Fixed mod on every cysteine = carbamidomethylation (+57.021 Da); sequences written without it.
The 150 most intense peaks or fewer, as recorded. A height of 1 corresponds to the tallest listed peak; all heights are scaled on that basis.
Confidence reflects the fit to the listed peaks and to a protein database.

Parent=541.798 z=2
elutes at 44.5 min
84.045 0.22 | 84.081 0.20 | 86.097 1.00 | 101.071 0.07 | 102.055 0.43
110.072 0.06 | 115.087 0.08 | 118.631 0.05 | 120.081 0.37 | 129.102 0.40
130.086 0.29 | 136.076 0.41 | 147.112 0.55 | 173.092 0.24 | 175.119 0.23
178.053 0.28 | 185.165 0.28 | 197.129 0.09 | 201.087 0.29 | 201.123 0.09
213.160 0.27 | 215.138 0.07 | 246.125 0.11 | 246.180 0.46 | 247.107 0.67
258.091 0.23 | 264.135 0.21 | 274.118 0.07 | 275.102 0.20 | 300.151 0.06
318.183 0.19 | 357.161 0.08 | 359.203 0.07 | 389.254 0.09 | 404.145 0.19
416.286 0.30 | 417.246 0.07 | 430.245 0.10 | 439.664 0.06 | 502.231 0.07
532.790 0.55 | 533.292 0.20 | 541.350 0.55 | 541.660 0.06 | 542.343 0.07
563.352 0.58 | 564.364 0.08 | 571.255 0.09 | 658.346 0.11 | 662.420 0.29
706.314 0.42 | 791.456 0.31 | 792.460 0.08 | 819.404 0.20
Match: QYEVFGLVK
Est. probability: 99%
Modified residues: none
Molecular formula: C52H79N11O14
Calculated monoisotopic mass: 1081.5808 Da
Backbone bonds with an ion: 6 of 8
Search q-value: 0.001
Protein: GDP-mannose 4,6-dehydratase (gmd, A0A9R0NQ73)
Protein positions: 21-29
Species: Amycolatopsis mediterranei
Neutral mass: 1081.581 Da
What each peak is: Imm-E-H2O (84.045) | Imm-K-NH3 (84.081) | Imm-L/I (86.097) | a1 (101.071) | Imm-E (102.055) | Imm-F (120.081) | y1-H2O (129.102) | y1-NH3 (130.086) | Imm-Y (136.076) | y1 (147.112) | int. LV-CO (185.165) | int. LV (213.160) | y2 (246.180) | a2 (264.135) | b2-H2O (274.118) | b2-NH3 (275.102) | b3-NH3 (404.145) | y4 (416.286) | int. VFGL (417.246) | b4-H2O (502.231) | p-H2O++ (532.790) | p-H2O++ M+1 (533.292) | y5 (563.352) | y6 (662.420) | b6-H2O (706.314) | y7 (791.456) | y7 M+1 (792.460) | b7-H2O (819.404)

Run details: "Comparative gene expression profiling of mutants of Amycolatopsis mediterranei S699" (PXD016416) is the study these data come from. The sample is from Amycolatopsis mediterranei S699. The peptides come from proteins digested with trypsin. MS/MS acquired on Q Exactive.